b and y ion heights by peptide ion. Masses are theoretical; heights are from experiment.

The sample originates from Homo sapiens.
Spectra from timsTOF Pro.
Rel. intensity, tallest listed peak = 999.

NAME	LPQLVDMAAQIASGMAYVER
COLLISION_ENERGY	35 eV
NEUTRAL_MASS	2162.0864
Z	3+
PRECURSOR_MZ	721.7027
n;M/Z;INTENSITY;label
1;304.162;509;y2
2;339.203;556;b3
3;403.230;873;y3
4;452.287;390;b4
5;551.355;476;b5
6;566.293;695;y4
7;637.330;542;y5
8;666.382;463;b6
9;768.371;569;y6
10;797.423;271;b7
11;825.392;397;y7
12;868.460;331;b8
13;912.424;390;y8
14;939.497;457;b9
15;983.461;999;y9
16;1067.555;542;b10
17;1096.546;979;y10
18;1180.639;212;b11
19;1251.677;146;b12
//

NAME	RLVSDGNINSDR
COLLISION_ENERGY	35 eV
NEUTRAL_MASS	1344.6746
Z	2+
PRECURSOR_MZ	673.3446
n;M/Z;INTENSITY;label
1;369.261;999;b3
2;456.293;516;b4
3;491.221;297;y4
4;571.320;374;b5
5;742.384;432;b7
6;775.369;367;y7
7;855.468;735;b8
8;969.511;84;b9
9;977.428;412;y9
10;1171.570;702;b11
//

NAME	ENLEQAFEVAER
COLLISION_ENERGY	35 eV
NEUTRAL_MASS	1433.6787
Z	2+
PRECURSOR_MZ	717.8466
n;M/Z;INTENSITY;label
1;357.177;548;b3
2;375.199;721;y3
3;474.267;518;y4
4;603.310;661;y5
5;750.378;999;y6
6;821.415;390;y7
7;949.474;683;y8
8;1078.516;436;y9
9;1191.600;68;y10
//

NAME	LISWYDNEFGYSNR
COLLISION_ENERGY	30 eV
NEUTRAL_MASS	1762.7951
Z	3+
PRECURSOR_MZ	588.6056
n;M/Z;INTENSITY;label
1;376.194;632;y3
2;539.257;429;y4
3;596.279;749;y5
4;743.347;617;y6
5;769.321;359;y12^2
6;778.377;421;b6
7;892.420;999;b7
8;1021.463;343;b8
9;1168.531;390;b9
10;1264.523;351;y10
//

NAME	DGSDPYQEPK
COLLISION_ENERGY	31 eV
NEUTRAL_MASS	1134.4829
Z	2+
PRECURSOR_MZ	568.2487
n;M/Z;INTENSITY;label
1;244.166;551;y2
2;373.208;382;y3
3;375.115;999;b4
4;472.167;595;b5
5;501.267;749;y4
6;664.330;514;y5
7;761.383;654;y6
8;876.410;492;y7
9;963.442;426;y8
//

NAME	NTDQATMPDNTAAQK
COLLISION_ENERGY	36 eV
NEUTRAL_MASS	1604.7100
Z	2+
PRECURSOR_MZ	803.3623
n;M/Z;INTENSITY;label
1;216.098;132;b2
2;275.171;171;y2
3;331.125;105;b3
4;346.208;119;y3
5;417.246;139;y4
6;459.183;303;b4
7;518.293;144;y5
8;530.221;351;b5
9;631.268;150;b6
10;632.336;88;y6
11;747.363;70;y7
12;762.309;231;b7
13;844.416;999;y8
14;859.361;67;b8
15;974.388;86;b9
16;975.456;409;y9
17;1076.504;360;y10
18;1088.431;70;b10
19;1147.541;241;y11
20;1189.479;107;b11
21;1275.600;122;y12
22;1331.553;48;b13
23;1390.627;76;y13
24;1459.612;74;b14
//

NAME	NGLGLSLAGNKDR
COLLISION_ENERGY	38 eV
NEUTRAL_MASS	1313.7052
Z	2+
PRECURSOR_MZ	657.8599
n;M/Z;INTENSITY;label
1;285.156;770;b3
2;342.177;593;b4
3;542.293;999;b6
4;589.305;855;y5
5;655.377;711;b7
6;660.342;593;y6
7;726.414;398;b8
8;773.426;491;y7
9;860.458;923;y8
//

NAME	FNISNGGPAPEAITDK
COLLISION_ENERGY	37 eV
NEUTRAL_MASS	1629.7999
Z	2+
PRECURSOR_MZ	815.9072
n;M/Z;INTENSITY;label
1;262.119;496;b2
2;363.187;496;y3
3;375.203;825;b3
4;462.235;960;b4
5;476.271;793;y4
6;547.309;696;y5
7;633.299;716;b6
8;676.351;380;y6
9;690.321;264;b7
10;773.404;316;y7
11;858.410;367;b9
12;941.494;954;y9
13;998.515;393;y10
14;1055.537;735;y11
15;1084.506;387;b11
16;1169.580;239;y12
17;1256.612;999;y13
18;1369.696;329;y14
//